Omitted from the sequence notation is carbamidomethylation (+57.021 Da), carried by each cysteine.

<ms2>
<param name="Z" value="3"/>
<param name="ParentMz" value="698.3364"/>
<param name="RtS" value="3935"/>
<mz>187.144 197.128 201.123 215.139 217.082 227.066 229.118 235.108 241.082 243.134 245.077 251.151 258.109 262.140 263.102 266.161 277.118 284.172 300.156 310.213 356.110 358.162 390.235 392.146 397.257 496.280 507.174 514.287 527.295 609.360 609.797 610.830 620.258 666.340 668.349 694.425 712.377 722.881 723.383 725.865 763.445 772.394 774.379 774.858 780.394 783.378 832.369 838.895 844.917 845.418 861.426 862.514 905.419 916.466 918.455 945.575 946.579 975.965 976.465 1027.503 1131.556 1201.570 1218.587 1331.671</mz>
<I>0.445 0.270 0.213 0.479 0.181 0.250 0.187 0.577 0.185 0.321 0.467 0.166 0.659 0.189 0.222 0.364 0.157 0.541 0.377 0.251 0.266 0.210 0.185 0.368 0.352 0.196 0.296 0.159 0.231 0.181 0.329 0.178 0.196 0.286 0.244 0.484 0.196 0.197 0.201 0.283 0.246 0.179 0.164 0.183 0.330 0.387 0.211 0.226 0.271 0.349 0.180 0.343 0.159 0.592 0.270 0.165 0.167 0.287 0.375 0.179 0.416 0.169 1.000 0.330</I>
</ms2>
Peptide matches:
* AADFEDLLSSQGFNAHKDK, probability 99%
Molecular formula: C91H137N25O32
Theoretical neutral mass: 2091.9861 Da
Mass error: +0.6 ppm
Matched intensity: 42%
Backbone bonds with an ion: 13 of 18
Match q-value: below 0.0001
Source protein: Auxilin (Dnajc6, Q80TZ3)
Protein's organism: Mus musculus
Observed mass: 2091.987 Da
Order taken from the database: S10-Q11, G12-F13, N14-A15, D18-K19
Ion assignments: 258.109: b3 | 262.140: y2 | 358.162: int. EDL | 390.235: y3 | 392.146: int. DFE | 507.174: int. DFED | 527.295: y4 | 609.797: y11 2+ | 666.340: y12 2+ | 712.377: y6 | 722.881: y13 2+ | 723.383: y13 2+ isotope | 780.394: y14 2+ | 844.917: y15 2+ | 845.418: y15 2+ isotope | 916.466: y8 | 918.455: y16 2+ | 975.965: y17 2+ | 976.465: y17 2+ isotope | 1027.503: y9-NH3 | 1131.556: y10 | 1201.570: y11-NH3 | 1218.587: y11 | 1331.671: y12

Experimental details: This one is from Mus musculus. Digestion: trypsin. The fragmentation method was HCD, and the measurements were made on Orbitrap Fusion Lumos.